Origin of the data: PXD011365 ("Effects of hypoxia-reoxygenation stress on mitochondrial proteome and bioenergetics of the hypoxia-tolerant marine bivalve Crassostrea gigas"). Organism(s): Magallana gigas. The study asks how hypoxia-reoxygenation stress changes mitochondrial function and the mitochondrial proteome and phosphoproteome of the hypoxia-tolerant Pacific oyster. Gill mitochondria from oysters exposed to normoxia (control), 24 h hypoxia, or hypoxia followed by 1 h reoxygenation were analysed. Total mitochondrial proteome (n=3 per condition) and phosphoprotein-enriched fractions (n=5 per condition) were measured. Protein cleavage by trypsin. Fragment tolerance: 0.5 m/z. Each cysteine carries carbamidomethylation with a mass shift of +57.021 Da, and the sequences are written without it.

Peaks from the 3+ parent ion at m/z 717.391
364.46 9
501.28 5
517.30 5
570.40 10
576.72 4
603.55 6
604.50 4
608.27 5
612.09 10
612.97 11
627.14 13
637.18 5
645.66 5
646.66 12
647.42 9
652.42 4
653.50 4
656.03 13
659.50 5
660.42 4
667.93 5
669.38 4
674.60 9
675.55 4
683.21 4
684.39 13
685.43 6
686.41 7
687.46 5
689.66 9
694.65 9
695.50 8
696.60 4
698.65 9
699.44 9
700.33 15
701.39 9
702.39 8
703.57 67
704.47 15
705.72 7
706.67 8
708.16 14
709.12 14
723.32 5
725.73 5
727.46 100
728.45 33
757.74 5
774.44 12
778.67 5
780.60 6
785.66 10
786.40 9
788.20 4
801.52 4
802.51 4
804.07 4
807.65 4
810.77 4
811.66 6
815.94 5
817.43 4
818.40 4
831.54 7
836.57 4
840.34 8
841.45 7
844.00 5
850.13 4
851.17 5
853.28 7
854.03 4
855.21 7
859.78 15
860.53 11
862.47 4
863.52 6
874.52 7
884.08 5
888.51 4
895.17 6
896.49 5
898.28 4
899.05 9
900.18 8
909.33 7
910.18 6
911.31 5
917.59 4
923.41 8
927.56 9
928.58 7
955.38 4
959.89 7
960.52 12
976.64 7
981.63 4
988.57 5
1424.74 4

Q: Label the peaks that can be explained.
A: 517.30 is y5; 727.46 is y7 +PI; 364.46 is y7²⁺; 927.56 is y9 +SI; 698.65 is y19³⁺; 501.28 is b4; 656.03 is b12²⁺; 960.52 is b18²⁺; 988.57 is b19²⁺ +G; 703.57 is b13-H2O²⁺; 570.40 is a5; 728.45 is y7 isotope; 928.58 is y9 isotope

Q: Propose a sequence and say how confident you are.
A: GWEKPSPIQEASIPIALTGR
Estimated confidence: very strong, 99%

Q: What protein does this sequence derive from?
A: RNA helicase (A0A8W8LI13), residues 70 to 89 (shared; other genes: 2).

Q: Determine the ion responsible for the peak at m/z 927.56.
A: m/z 927.56 = y9; the last 9 residues (SIPIALTGR), charge 1+.